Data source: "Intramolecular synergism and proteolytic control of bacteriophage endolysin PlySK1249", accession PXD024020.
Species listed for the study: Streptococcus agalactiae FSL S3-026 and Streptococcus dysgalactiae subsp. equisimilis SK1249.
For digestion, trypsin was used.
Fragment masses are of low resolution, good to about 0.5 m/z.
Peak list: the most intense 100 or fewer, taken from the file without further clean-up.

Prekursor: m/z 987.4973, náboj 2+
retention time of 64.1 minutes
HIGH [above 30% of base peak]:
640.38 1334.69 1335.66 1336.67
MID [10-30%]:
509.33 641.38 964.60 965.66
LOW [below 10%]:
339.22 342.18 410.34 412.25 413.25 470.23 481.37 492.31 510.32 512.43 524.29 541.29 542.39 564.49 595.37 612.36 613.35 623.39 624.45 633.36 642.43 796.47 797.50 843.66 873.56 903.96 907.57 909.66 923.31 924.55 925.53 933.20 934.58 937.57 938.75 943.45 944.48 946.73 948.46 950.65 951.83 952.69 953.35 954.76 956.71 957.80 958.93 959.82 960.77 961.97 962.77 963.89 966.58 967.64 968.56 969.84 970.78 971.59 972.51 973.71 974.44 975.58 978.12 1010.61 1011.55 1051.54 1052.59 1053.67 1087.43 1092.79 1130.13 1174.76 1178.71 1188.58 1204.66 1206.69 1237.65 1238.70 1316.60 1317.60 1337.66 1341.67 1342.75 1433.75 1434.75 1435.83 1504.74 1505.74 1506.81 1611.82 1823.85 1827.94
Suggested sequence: MPLQAVPWSPAYGNVTDK (firm, 98%)
Monoisotopic mass: 1972.9717 Da; Precursor mass error: +4.2 ppm; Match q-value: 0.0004; Measured neutral mass: 1972.980 Da; Residues the ladder does not order: M1-P2, L3-Q4, P7-W8, P10-A11, G13-V15, T16-D17
Annotated peaks:
  1334.69 y12
  1335.66 y12 M+1
  640.38 b6
  641.38 b6 M+1
  964.60 y9
  1433.75 y13
  1051.54 y10
  623.39 b6-NH3
  612.36 a6
  1434.75 y13 M+1
  541.29 b5
  633.36 y6
  1504.74 y14
  1010.61 b9
  1052.59 y10 M+1
  1316.60 y12-H2O
  470.23 b4
  1178.71 b11
  1505.74 y14 M+1
  1611.82 b15
  873.56 y16 2+
  524.29 b5-NH3
  1011.55 b9 M+1
  1827.94 b17
  542.39 b5 M+1
  1341.67 b12
  624.45 b6-NH3 M+1